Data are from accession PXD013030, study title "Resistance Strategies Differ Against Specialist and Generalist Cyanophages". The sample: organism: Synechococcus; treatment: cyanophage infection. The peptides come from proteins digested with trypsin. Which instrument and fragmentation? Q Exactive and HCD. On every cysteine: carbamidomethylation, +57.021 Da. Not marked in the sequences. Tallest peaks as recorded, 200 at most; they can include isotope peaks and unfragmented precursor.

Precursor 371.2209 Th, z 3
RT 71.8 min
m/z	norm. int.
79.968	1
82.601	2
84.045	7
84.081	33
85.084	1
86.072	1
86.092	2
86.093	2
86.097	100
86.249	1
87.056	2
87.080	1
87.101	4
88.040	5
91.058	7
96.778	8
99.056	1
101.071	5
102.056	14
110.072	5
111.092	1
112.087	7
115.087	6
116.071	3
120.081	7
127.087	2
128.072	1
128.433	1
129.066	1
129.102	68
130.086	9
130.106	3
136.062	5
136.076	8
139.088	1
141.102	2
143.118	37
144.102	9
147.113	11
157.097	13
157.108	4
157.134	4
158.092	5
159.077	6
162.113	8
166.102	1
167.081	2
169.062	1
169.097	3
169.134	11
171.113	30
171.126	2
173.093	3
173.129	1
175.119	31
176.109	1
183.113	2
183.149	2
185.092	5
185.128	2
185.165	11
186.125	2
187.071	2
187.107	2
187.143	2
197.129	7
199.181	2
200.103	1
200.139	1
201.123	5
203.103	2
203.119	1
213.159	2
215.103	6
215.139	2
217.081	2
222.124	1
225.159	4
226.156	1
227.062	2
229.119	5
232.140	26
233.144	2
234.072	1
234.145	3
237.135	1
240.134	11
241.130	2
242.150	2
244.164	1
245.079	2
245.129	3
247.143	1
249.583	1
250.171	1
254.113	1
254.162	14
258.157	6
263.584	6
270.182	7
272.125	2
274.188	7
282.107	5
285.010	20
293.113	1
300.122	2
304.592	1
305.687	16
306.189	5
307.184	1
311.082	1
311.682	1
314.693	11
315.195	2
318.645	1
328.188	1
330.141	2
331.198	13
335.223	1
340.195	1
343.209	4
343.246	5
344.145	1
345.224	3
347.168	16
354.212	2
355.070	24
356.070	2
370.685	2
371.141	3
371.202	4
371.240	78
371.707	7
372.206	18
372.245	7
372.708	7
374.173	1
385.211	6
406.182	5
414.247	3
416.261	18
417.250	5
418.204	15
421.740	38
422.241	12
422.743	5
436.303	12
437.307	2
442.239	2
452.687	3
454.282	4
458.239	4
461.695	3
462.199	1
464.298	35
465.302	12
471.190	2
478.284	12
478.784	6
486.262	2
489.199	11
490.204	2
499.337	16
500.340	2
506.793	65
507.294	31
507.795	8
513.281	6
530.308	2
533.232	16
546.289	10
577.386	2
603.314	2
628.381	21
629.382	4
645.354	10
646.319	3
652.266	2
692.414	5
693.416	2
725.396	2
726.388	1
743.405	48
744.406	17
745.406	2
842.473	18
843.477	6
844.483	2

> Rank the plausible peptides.
* VGLVDEKPVR: confident

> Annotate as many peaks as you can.
imm(L/I) = 86.097, a2 = 129.102, y9^2+ = 506.793, y6 = 743.405, y7^2+ = 421.740, int. GL-28 = 143.118, imm(K-17) = 84.081, y1 = 175.119, y9^2+ isotope = 507.294, int. GL = 171.113, y5 = 628.381, y7 = 842.473, y6 isotope = 744.406, y4 = 499.337, y5-18^2+ = 305.687, imm(E) = 102.056, b2 = 157.097, y7^2+ isotope = 422.241, y8^2+ = 478.284, y5^2+ = 314.693, int. PV-28 = 169.134, int. LV-28 = 185.165, y9^2+ 2nd isotope = 507.795, imm(R-17) = 112.087, b3 = 270.182, imm(E-18) = 84.045, y2 = 274.188, int. PV = 197.129, y7 isotope = 843.477, y8^2+ isotope = 478.784, int. VD = 215.103, int. GLVD = 385.211, y5-18^2+ isotope = 306.189, y7^2+ 2nd isotope = 422.743, y1-17 = 158.092, imm(D) = 88.040, y5 isotope = 629.382, y1-18 = 157.108, a2 isotope = 130.106, y3^2+ = 186.125, int. LV = 213.159, y6 2nd isotope = 745.406, y7 2nd isotope = 844.483, y5^2+ isotope = 315.195, int. VD-28 = 187.107, y4 isotope = 500.340, y6-18 = 725.396, y3-17 = 354.212, int. DE = 245.079, int. DE-28 = 217.081, int. VDE = 344.145, int. LVD = 328.188, int. KP = 226.156, y4^2+ = 250.171, b2-18 = 139.088, imm(K-17) isotope = 85.084

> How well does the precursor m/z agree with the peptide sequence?
Calculation gives m/z 371.2205, hence an error of +1.0 ppm.

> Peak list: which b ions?
b2 and b3.

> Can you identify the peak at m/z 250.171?
m/z 250.171 is due to y4^2+, that is, the last 4 residues (KPVR), charge 2+.

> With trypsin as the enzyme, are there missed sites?
None present.